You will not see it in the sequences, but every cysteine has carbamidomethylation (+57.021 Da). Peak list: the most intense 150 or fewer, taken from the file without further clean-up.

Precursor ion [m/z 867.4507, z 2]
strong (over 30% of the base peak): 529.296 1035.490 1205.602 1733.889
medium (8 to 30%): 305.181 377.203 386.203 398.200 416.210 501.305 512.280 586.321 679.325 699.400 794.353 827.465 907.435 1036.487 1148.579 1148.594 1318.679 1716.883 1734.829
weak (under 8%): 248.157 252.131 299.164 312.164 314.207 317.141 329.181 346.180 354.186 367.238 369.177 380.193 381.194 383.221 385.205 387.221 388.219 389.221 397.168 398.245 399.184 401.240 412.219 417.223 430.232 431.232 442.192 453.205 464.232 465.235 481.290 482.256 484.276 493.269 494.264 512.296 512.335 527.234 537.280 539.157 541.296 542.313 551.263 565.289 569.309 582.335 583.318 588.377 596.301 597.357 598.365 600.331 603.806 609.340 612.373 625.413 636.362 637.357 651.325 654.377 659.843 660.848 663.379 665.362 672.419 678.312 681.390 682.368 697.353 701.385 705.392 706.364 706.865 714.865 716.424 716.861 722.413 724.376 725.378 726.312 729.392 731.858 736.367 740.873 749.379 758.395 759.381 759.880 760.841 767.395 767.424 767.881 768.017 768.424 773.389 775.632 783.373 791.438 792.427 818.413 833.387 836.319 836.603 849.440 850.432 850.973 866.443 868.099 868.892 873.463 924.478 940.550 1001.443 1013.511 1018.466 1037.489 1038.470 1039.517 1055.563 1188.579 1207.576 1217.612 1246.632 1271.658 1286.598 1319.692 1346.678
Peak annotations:
* 329.181 = internal-SQL
* 377.203 = y3
* 386.203 = internal-SQLG
* 388.219 = a4
* 398.200 = b4-H2O
* 399.184 = b4-NH3
* 416.210 = b4
* 430.232 = internal-TSQL
* 464.232 = y4
* 501.305 = a5
* 512.280 = b5-NH3
* 529.296 = b5
* 565.289 = y5
* 586.321 = b6
* 651.325 = y12-NH3++
* 659.843 = y12++
* 679.325 = y6
* 681.390 = b7-H2O
* 682.368 = b7-NH3
* 699.400 = b7
* 714.865 = y13-H2O++
* 758.395 = y14-H2O++
* 767.395 = y14++
* 794.353 = y7
* 827.465 = b8
* 907.435 = y8
* 940.550 = b9
* 1018.466 = y9-NH3
* 1035.490 = y9
* 1036.487 = y9 13C
* 1037.489 = y9 13C2
* 1055.563 = b10
* 1148.579 = y10
* 1188.579 = y11-NH3
* 1205.602 = y11
* 1318.679 = y12
* 1319.692 = y12 13C
* 1733.889 = p
Peptide candidates:
#1 VTSQLGLQLDNTSTEK, almost certain, 99%
PTMs: none | Molecular formula: C72H124N20O29 | Backbone bonds with an ion: 11 of 15 | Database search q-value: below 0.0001 | Protein match: SusC-like TonB-dependent receptor (Fjoh_4671, A5FAV4) | Protein positions: 513-528 | Protein's organism: Flavobacterium johnsoniae | Precursor neutral mass: 1732.887 Da

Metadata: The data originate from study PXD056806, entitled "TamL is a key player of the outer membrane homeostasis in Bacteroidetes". The sample derives from Flavobacterium johnsoniae. The sample: medium: CYE medium. Proteins were cut into peptides with trypsin. Which instrument? timsTOF Pro.